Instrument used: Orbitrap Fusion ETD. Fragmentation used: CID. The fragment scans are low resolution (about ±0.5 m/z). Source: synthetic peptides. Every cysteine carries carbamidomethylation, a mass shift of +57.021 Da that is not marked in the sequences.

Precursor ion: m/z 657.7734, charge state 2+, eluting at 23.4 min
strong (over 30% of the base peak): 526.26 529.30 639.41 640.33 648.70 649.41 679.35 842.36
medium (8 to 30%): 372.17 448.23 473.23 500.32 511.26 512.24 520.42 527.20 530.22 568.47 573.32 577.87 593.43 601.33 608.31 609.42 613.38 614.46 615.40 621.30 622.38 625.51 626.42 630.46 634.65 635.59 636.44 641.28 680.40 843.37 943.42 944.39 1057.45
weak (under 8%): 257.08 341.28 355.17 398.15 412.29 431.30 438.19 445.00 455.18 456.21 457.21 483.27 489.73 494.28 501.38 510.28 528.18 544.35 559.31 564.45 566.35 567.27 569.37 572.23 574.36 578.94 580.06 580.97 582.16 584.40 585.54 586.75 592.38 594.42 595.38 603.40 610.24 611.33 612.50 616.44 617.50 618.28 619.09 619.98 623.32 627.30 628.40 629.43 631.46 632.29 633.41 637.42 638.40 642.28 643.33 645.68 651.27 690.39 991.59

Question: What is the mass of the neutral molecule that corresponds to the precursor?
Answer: 1313.532 Da, which is the difference m/z − 1.00728 multiplied by 2.

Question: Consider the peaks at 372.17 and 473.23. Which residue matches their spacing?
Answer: A residue mass of 101.05, that of threonine (T), matches the observed gap of 101.06.

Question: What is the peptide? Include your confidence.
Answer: CPNTYACCLR
Reliability: high, 99%

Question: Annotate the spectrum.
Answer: 355.17 is b3-NH3; 372.17 is b3; 448.23 is y3; 455.18 is b4-H2O; 456.21 is b4-NH3; 473.23 is b4; 529.30 is y8^2; 577.87 is y9^2; 608.31 is y4; 609.42 is y4+i; 618.28 is b5-H2O; 648.70 is parent-H2O^2; 679.35 is y5; 680.40 is y5+i; 690.39 is b6-NH3; 842.36 is y6; 843.37 is y6+i; 943.42 is y7; 944.39 is y7+i; 1057.45 is y8

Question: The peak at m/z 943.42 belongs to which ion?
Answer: The signal at m/z 943.42 corresponds to y7, namely the last 7 residues (TYACCLR), charge 1+.

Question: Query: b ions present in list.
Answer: b3 and b4.

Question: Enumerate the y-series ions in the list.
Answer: y3, y4, y5, y6, y7, y8 and y9.